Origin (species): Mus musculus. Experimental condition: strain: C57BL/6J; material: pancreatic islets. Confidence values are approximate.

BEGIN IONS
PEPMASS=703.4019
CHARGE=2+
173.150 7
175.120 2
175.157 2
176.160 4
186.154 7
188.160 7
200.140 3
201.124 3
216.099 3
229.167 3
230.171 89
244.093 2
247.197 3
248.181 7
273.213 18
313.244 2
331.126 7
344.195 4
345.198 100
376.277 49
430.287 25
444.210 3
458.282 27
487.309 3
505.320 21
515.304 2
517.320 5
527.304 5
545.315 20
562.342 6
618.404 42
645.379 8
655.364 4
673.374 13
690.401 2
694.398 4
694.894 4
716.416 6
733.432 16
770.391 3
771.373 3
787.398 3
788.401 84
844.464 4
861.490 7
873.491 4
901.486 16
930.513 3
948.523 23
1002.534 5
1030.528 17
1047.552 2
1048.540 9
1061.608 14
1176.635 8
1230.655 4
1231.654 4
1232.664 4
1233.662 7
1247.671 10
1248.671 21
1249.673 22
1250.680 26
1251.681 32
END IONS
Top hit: (+229.16)-N(+0.98)ISQDLEK(+229.16)
Match probability: 99%
Chemical formula: C55[13C]8H106N12[15N]2O21 | Calculated monoisotopic mass: 1404.7866 Da | Mass error: +1.9 ppm | Matched intensity: 73% | Cleavages seen: 7 of 7 | Protein match: Laminin subunit gamma-1 (Lamc1, P02468) | Location: 1239-1246 | Protein's organism: Mus musculus | Precursor neutral mass: 1404.789 Da | Stretches of unproven order: none
Labelled peaks:
b1: 345.198
cleaved tag: 230.171
b5: 788.401
y1: 376.277
y3: 618.404
b2: 458.282
a2: 430.287
y6: 948.523
y2: 505.320
b3: 545.315
b7: 1030.528
b6: 901.486
y4: 733.432
y7: 1061.608
b4: 673.374
a4: 645.379
y5: 861.490
SQD internal: 331.126
a3: 517.320
b3-H2O: 527.304
a7: 1002.534
y5-NH3: 844.464
a6: 873.491
precursor-NH3²⁺: 694.894
b4-H2O: 655.364
precursor-H2O²⁺: 694.398
IS internal: 201.124
ISQD internal: 444.210
y2-H2O: 487.309
SQ internal: 216.099
y6-H2O: 930.513
b5-H2O: 770.391
b5-NH3: 771.373
QD internal: 244.093